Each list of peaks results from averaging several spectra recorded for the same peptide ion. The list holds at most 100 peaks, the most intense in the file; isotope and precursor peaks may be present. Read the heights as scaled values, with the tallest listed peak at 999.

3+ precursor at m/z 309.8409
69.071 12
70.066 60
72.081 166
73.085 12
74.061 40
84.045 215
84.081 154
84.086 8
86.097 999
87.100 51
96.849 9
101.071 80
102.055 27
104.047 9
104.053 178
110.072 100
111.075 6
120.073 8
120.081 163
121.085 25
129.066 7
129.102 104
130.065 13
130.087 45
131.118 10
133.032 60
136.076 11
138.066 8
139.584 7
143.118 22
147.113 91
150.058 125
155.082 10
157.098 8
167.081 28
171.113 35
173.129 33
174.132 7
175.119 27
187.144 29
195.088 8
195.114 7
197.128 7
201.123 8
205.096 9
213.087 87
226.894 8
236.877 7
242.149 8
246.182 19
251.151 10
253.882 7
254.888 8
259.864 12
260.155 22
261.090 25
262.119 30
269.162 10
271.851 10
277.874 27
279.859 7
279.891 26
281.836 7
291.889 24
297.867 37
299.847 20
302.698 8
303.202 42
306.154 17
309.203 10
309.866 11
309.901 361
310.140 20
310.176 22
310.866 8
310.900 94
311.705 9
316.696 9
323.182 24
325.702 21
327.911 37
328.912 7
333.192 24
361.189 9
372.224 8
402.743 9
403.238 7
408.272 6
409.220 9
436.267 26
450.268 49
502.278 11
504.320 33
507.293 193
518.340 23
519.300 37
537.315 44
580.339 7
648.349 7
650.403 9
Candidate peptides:
1. KGHLTLQM 99%
Matched intensity: 48%
Backbone bonds with an ion: 5 of 7
Peak annotations: 150.058 (y1), 323.182 (b3), 436.267 (b4), 537.315 (b5), 269.162 (b5++), 650.403 (b6), 325.702 (b6++), 261.090 (y2-NH3), 306.154 (b3-NH3), 519.300 (b5-H2O), 260.155 (b5-H2O++), 316.696 (b6-H2O++), 408.272 (a4), 195.088 (GH internal), 242.149 (LQ internal), 251.151 (HL internal), 409.220 (GHLT internal), 74.061 (Imm-T), 84.045 (Imm-Q-NH3), 84.081 (Imm-K-NH3), 86.097 (Imm-L/I), 101.071 (Imm-Q), 104.053 (Imm-M), 110.072 (Imm-H), 87.100 (Imm-L/I M+1), 111.075 (Imm-H M+1)

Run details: Sampled organism(s): Escherichia coli. MS2 fragmentation method: HCD.